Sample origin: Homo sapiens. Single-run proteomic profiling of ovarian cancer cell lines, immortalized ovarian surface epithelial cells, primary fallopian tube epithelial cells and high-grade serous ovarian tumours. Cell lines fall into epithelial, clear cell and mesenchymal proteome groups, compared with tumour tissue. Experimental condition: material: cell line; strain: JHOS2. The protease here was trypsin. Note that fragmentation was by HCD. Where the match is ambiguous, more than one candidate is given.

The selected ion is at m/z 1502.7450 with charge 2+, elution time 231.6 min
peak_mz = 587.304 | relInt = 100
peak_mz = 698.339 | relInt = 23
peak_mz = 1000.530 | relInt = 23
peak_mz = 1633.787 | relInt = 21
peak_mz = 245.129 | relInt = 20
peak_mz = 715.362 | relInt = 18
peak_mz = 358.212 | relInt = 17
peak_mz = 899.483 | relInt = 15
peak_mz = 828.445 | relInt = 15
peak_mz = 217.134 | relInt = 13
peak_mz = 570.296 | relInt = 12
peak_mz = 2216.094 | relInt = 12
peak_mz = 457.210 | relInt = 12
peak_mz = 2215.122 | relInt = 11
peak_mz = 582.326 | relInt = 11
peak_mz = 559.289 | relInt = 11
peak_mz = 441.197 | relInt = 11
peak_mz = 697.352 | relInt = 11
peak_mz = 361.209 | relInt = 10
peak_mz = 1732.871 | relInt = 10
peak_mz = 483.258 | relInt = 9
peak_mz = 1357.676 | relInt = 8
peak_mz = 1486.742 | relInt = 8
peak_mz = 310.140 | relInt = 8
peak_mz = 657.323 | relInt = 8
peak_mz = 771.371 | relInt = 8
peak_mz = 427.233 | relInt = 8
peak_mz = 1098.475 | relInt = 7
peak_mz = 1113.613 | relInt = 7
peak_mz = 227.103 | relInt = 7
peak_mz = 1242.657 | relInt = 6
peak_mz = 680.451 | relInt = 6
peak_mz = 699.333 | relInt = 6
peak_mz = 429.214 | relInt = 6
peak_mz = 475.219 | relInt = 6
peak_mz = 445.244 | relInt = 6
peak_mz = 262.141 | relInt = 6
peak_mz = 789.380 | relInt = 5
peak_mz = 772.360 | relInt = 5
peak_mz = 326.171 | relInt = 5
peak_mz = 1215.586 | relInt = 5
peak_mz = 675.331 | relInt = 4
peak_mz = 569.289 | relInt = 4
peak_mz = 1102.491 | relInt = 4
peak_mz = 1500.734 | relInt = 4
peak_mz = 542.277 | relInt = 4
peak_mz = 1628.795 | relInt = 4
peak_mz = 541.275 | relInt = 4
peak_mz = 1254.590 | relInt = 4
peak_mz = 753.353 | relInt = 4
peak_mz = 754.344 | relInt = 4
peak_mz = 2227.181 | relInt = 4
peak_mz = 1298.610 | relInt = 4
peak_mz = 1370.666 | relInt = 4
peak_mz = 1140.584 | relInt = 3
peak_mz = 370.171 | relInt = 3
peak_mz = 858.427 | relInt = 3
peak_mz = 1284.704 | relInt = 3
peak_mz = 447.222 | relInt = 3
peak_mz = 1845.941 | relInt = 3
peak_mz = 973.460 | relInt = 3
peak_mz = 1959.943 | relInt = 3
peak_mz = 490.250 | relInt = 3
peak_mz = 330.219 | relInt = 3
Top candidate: ETPFLSNPGTN(+0.98)LVFEDEITALQPEVDK (weak, 50%); alternatively ETPFLSNPGTNLVFEDEITALQPEVDK at M+1 (weak, 50%)
Neutral mass: 3003.475 Da
Ion assignments (best match):
peak_mz = 587.304 | relInt = 100 | assignment = y5
peak_mz = 698.339 | relInt = 23 | assignment = y6-NH3
peak_mz = 1000.530 | relInt = 23 | assignment = y9
peak_mz = 1633.787 | relInt = 21 | assignment = y14
peak_mz = 245.129 | relInt = 20 | assignment = int. PF
peak_mz = 715.362 | relInt = 18 | assignment = y6
peak_mz = 358.212 | relInt = 17 | assignment = int. PFL
peak_mz = 899.483 | relInt = 15 | assignment = y8
peak_mz = 828.445 | relInt = 15 | assignment = y7
peak_mz = 217.134 | relInt = 13 | assignment = int. PF-CO
peak_mz = 570.296 | relInt = 12 | assignment = b5-H2O
peak_mz = 2216.094 | relInt = 12 | assignment = y20
peak_mz = 457.210 | relInt = 12 | assignment = b4-H2O
peak_mz = 2215.122 | relInt = 11 | assignment = ?
peak_mz = 582.326 | relInt = 11 | assignment = ?
peak_mz = 559.289 | relInt = 11 | assignment = int. PFLSN
peak_mz = 441.197 | relInt = 11 | assignment = int. PEVD
peak_mz = 697.352 | relInt = 11 | assignment = y6-H2O
peak_mz = 361.209 | relInt = 10 | assignment = y3
peak_mz = 1732.871 | relInt = 10 | assignment = y15
peak_mz = 483.258 | relInt = 9 | assignment = ?
peak_mz = 1357.676 | relInt = 8 | assignment = y12
peak_mz = 1486.742 | relInt = 8 | assignment = y13
peak_mz = 310.140 | relInt = 8 | assignment = b3-H2O
peak_mz = 657.323 | relInt = 8 | assignment = b6-H2O
peak_mz = 771.371 | relInt = 8 | assignment = b7-H2O
peak_mz = 427.233 | relInt = 8 | assignment = ?
peak_mz = 1098.475 | relInt = 7 | assignment = ?
peak_mz = 1113.613 | relInt = 7 | assignment = y10
peak_mz = 227.103 | relInt = 7 | assignment = int. PE
peak_mz = 1242.657 | relInt = 6 | assignment = y11
peak_mz = 680.451 | relInt = 6 | assignment = ?
peak_mz = 699.333 | relInt = 6 | assignment = ?
peak_mz = 429.214 | relInt = 6 | assignment = ?
peak_mz = 475.219 | relInt = 6 | assignment = b4
peak_mz = 445.244 | relInt = 6 | assignment = int. PFLS
peak_mz = 262.141 | relInt = 6 | assignment = y2
peak_mz = 789.380 | relInt = 5 | assignment = b7
peak_mz = 772.360 | relInt = 5 | assignment = b7-NH3
peak_mz = 326.171 | relInt = 5 | assignment = int. PEV
peak_mz = 1215.586 | relInt = 5 | assignment = ?
peak_mz = 675.331 | relInt = 4 | assignment = b6
peak_mz = 569.289 | relInt = 4 | assignment = y5-H2O
peak_mz = 1102.491 | relInt = 4 | assignment = ?
peak_mz = 1500.734 | relInt = 4 | assignment = b14-H2O
peak_mz = 542.277 | relInt = 4 | assignment = ?
peak_mz = 1628.795 | relInt = 4 | assignment = ?
peak_mz = 541.275 | relInt = 4 | assignment = ?
peak_mz = 1254.590 | relInt = 4 | assignment = b12-H2O
peak_mz = 753.353 | relInt = 4 | assignment = ?
peak_mz = 754.344 | relInt = 4 | assignment = ?
peak_mz = 2227.181 | relInt = 4 | assignment = ?
peak_mz = 1298.610 | relInt = 4 | assignment = ?
peak_mz = 1370.666 | relInt = 4 | assignment = ?
peak_mz = 1140.584 | relInt = 3 | assignment = ?
peak_mz = 370.171 | relInt = 3 | assignment = int. NPGT
peak_mz = 858.427 | relInt = 3 | assignment = y15-NH3²⁺
peak_mz = 1284.704 | relInt = 3 | assignment = ?
peak_mz = 447.222 | relInt = 3 | assignment = a4
peak_mz = 1845.941 | relInt = 3 | assignment = y16
peak_mz = 973.460 | relInt = 3 | assignment = ?
peak_mz = 1959.943 | relInt = 3 | assignment = ?
peak_mz = 490.250 | relInt = 3 | assignment = y4
peak_mz = 330.219 | relInt = 3 | assignment = ?